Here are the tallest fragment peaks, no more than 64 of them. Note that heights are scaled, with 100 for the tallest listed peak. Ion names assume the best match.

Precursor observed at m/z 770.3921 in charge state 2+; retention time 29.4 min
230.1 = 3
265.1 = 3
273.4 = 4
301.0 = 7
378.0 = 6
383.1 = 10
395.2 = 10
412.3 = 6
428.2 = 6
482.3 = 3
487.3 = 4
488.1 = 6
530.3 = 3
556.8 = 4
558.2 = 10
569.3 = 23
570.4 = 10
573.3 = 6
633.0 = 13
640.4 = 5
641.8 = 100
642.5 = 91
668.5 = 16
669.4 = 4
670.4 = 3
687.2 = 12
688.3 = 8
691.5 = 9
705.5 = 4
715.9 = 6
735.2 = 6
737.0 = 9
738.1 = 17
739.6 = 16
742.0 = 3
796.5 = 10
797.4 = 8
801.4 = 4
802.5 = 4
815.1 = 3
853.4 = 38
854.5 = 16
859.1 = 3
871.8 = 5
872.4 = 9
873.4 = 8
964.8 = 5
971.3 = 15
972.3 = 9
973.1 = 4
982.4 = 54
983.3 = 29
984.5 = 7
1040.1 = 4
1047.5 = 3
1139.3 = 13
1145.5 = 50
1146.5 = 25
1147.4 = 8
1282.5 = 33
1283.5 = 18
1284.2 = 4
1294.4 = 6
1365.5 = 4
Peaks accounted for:
m/z 641.8: y12++
m/z 982.4: y10
m/z 1145.5: y11
m/z 853.4: y9
m/z 1282.5: y12
m/z 983.3: y10 isotope
m/z 1146.5: y11 isotope
m/z 569.3: y5
m/z 1283.5: y12 isotope
m/z 668.5: y6
m/z 854.5: y9 isotope
m/z 971.3: b9
m/z 687.2: b5
m/z 558.2: b4
m/z 383.1: y3
m/z 395.2: b3
m/z 796.5: y8
m/z 570.4: y5 isotope
m/z 691.5: y13++
m/z 972.3: b9 isotope
m/z 872.4: b8
m/z 1294.4: b12
m/z 573.3: y11++
m/z 1365.5: b13
m/z 801.4: b7
m/z 230.1: a2
m/z 530.3: a4
m/z 482.3: y4
Proposed sequence: [Carbamidomethyl]-TVHYEGGAVSVHAR - fairly high
Modifications: carbamidomethylation on the N-terminus
Elemental formula: C66H102N22O21
Mass error: +6.9 ppm
Explained intensity: 63%
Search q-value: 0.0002
Protein match: Ryanodine receptor 2 (Ryr2, E9Q401)
Position in protein: 259-272
Measured neutral mass: 1538.770 Da
Residues whose order the peaks leave open: none

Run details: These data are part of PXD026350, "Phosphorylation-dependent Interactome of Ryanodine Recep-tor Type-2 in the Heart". Material from Mus musculus was analysed. Protein digestion was performed with trypsin. The instrument in this experiment was LTQ Orbitrap Discovery; ions were fragmented by CID. Expect fragment mass errors of up to 0.5 m/z.